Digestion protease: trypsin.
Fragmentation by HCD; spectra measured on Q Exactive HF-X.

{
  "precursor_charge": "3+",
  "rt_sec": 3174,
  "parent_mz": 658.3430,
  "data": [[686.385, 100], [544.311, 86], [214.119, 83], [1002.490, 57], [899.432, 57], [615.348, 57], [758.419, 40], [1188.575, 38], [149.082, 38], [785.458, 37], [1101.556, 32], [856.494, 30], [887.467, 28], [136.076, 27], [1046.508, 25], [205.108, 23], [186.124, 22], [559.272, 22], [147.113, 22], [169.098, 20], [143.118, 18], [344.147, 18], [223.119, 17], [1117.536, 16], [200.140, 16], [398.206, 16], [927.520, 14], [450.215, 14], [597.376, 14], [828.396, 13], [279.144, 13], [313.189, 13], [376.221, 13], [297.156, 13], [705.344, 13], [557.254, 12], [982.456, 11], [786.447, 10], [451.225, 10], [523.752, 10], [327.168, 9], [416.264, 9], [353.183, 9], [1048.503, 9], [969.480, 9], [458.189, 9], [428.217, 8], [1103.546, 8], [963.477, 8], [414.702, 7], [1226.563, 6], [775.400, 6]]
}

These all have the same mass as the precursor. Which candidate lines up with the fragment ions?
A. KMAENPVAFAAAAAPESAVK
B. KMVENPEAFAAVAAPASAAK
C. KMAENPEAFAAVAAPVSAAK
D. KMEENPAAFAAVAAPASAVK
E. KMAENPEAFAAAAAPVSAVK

B - KMVENPEAFAAVAAPASAAK. b and y ion matches: 1 for A, 17 for B, 2 for C, 1 for D and 1 for E.

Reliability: almost certain
Annotation:
147.113 → y(1) +K
376.221 → y(4) +SAA
544.311 → y(6) +PA
615.348 → y(7) +A
686.385 → y(8) +A
785.458 → y(9) +V
856.494 → y(10) +A
927.520 → y(11) +A
828.396 → b(7)
414.702 → b(7)++
899.432 → b(8) +A
450.215 → b(8)++
1046.508 → b(9) +F
523.752 → b(9)++
1117.536 → b(10) +A
559.272 → b(10)++
1188.575 → b(11) +A
200.140 → y(2)-H2O
169.098 → internal AP
313.189 → internal AAVA
327.168 → internal APAS
398.206 → internal PASAA